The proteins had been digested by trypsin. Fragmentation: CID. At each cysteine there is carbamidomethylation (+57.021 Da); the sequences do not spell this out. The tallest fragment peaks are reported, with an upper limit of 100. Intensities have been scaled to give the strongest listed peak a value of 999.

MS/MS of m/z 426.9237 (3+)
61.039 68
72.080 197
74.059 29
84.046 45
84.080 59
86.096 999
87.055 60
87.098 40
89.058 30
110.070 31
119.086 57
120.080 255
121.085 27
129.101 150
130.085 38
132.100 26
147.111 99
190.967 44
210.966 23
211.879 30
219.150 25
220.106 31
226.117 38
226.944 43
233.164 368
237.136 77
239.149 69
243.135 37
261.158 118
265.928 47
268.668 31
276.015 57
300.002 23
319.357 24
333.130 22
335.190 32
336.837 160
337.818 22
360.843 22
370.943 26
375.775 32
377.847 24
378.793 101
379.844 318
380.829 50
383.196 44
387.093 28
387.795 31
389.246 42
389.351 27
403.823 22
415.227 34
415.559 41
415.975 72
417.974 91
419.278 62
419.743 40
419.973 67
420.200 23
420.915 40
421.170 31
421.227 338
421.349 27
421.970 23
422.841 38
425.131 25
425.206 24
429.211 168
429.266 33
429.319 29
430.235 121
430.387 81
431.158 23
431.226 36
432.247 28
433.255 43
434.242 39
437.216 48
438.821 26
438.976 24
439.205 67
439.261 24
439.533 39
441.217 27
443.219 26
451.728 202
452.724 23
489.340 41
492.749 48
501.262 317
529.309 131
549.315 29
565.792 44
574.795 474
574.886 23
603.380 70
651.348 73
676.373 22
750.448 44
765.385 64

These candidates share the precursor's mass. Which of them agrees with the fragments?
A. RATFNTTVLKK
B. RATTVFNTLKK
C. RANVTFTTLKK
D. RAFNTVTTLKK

Choice B, RATTVFNTLKK.

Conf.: 0.95
Assignments:
ion	m/z
Imm-V	72.080
y1++	74.059
Imm-K-NH3	84.080
Imm-L/I	86.096
Imm-N	87.055
Imm-L/I iso1	87.098
Imm-F	120.080
Imm-F iso1	121.085
y1-H2O	129.101
y1-NH3	130.085
y1	147.111
precursor-H2O+++	420.915
b4	430.235
y4	489.340
b5	529.309
y5	603.380
b6	676.373
y6	750.448